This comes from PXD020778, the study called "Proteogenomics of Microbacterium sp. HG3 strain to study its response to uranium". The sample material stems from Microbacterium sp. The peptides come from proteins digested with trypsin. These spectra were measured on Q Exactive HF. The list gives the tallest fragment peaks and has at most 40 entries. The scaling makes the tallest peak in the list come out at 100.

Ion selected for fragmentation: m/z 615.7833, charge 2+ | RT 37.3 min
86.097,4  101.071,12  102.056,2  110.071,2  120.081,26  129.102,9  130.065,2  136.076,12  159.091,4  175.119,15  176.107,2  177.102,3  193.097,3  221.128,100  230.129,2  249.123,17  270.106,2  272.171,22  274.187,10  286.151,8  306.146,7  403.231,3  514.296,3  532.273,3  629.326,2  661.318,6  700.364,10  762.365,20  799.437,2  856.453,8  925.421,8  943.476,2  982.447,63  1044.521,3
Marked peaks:
- 175.119: y1
- 274.187: y2
- 403.231: y3
- 532.273: y4
- 661.318: y5
- 762.365: y6
- 925.421: y7
- 982.447: y8
- 249.123: b2
- 306.146: b3
- 221.128: a2
- 102.056: E immonium
- 120.081: F immonium
- 136.076: Y immonium
Call: TFGYTEEEVR (prob. 0.99)
Modified residues: none; Formula: C54H79N13O20; Monoisotopic mass: 1229.5564 Da; Mass error: -3.6 ppm; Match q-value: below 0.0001
Another precursor seems to contribute: ESASGVADELPR (2+), giving y2 272.171, y4 514.296, y5 629.326, y6 700.364, y7 799.437, y8 856.453